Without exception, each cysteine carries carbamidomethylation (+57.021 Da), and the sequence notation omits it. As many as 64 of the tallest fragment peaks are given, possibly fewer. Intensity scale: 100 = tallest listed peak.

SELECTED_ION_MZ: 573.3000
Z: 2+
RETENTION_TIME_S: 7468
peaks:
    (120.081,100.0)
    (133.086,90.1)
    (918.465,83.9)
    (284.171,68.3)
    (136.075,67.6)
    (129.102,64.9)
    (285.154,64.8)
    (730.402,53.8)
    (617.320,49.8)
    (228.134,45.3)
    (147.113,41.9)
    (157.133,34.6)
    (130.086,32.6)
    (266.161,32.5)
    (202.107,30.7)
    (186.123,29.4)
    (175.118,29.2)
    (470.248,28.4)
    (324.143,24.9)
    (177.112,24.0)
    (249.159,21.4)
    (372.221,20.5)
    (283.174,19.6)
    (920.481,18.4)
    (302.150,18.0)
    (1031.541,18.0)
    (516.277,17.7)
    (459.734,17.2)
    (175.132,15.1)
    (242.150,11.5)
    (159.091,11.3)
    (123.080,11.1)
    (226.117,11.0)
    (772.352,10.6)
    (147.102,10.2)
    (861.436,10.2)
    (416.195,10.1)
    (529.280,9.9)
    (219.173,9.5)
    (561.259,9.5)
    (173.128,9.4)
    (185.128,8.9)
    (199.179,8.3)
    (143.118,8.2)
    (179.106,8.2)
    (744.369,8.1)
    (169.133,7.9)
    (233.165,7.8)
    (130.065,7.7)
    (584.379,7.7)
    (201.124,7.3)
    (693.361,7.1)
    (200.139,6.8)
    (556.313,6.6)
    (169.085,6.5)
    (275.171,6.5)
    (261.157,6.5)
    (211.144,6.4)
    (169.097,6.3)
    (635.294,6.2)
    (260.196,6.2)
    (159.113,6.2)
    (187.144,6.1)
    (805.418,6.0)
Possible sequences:
  (+43.01)-ALGMLFWHK (99%)
Formula: C55H80N14O11S; Theoretical neutral mass: 1144.5852 Da; Intensity explained: 57%; Neutral mass: 1144.585 Da; Residues whose order the peaks leave open: none
Annotated peaks: Imm-F (120.081) | y1-18 (129.102) | y1-17 (130.086) | y1 (147.113) | Imm-W (159.091) | a2 (200.139) | b2 (228.134) | internal LF-28 (233.165) | internal LF (261.157) | y2-18 (266.161) | y2 (284.171) | b3 (285.154) | internal LGM (302.150) | internal WH (324.143) | b4 (416.195) | y7^2 (459.734) | y3 (470.248) | y8^2 (516.277) | b5 (529.280) | y4 (617.320) | y5 (730.402) | y6 (861.436) | y7 (918.465) | y8 (1031.541)

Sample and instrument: The sample was sourced from Homo sapiens. Experimental condition: run type: fraction series; strain: HEK293; material: cells; dose: 1 mg peptide; fraction: 06. Fragment ions were generated by HCD.